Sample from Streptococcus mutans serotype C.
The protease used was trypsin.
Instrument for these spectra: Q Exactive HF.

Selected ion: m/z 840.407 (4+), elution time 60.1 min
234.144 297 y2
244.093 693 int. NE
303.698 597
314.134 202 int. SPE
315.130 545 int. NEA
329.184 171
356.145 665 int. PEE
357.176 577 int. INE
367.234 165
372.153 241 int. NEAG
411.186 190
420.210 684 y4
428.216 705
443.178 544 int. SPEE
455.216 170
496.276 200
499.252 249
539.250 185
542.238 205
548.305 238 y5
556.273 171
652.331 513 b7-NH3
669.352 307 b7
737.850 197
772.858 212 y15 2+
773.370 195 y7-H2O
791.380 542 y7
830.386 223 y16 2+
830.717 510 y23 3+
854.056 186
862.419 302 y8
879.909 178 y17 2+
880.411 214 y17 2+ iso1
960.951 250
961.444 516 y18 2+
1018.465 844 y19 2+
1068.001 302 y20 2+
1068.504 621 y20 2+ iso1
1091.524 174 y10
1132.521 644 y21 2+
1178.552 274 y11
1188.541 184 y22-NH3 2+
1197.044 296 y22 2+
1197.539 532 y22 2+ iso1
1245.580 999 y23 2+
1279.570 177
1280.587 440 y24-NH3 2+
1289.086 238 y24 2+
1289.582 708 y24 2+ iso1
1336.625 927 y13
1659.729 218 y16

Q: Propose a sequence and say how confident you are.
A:
#1 LAINEAGISPEEVNYVN[Deamidated]AHGTSTQANEKGESK | 95%

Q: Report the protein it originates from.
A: 3-oxoacyl-[acyl-carrier-protein] synthase 2 (fabF, A0AAX1K2D4), residues 285 to 316.

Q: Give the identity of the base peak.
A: The identity of the m/z 1245.580 peak is y23 2+: the last 23 residues (PEEVNYVNAHGTSTQANEKGESK), charge 2+.

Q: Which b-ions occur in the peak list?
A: b7.